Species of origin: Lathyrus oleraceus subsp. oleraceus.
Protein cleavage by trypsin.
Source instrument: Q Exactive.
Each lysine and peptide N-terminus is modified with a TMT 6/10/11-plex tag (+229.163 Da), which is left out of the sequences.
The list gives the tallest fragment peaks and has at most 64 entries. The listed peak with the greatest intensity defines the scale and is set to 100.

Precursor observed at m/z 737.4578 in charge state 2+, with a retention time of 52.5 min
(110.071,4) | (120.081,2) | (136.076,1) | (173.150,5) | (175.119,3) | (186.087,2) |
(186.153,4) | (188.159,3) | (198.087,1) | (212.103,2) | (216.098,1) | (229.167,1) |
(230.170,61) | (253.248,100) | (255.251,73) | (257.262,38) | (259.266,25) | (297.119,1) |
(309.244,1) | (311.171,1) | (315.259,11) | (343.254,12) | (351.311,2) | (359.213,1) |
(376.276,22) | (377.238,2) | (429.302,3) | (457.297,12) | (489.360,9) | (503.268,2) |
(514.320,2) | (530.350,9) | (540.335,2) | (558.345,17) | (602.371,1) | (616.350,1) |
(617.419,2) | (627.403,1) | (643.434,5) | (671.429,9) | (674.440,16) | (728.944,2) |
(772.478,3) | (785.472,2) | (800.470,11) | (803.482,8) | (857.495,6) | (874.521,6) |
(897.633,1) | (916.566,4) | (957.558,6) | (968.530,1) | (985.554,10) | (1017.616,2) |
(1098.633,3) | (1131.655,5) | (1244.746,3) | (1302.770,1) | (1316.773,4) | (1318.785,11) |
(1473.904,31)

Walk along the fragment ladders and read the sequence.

Since the precursor at m/z 737.4578 has charge 2+, its neutral mass is 1472.901 Da.

Here is the y series, read from the C-terminus and starting from water plus a proton (19.018):
y1 376.276: +357.258 = K(+229.16)
y2 489.360: +113.084 = L/I
y3 617.419: +128.059 = Q
y4 674.440: +57.021 = G
y5 803.482: +129.042 = E
y6 916.566: +113.084 = L/I
y7 1017.616: +101.050 = T
y8 1131.655: +114.039 = N
Last y ion to MH+: 342.25 = L/I with the terminal +229.16

Stepping through the b ions from the N-terminus, beginning from a proton (1.007):
b1 343.254: +342.247 = L/I with the terminal +229.16
b2 457.297: +114.043 = N
b3 558.345: +101.048 = T
b4 671.429: +113.084 = L/I
b5 800.470: +129.041 = E
b6 857.495: +57.025 = G
b7 985.554: +128.059 = Q
b8 1098.633: +113.079 = L/I
Delta mass, final b ion to full peptide (MH+ minus water): 357.26 = K(+229.16)

Peptide match LNTLEGQIK; calc. mass 1472.897 Da. Caveat: nothing in these steps tells L from I.

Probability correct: 99%
Identified fragments: y1 376.276; y2 489.360; y3 617.419; y4 674.440; y5 803.482; y6 916.566; y7 1017.616; y8 1131.655; b1 343.254; b2 457.297; b3 558.345; b4 671.429; b5 800.470; b6 857.495; b7 985.554; b8 1098.633; y5-H2O 785.472; b3-H2O 540.335; b7-NH3 968.530; a1 315.259; a2 429.302; a3 530.350; a4 643.434; a5 772.478; a7 957.558; parent-NH3²⁺ 728.944; parent 1473.904; cleaved tag 230.170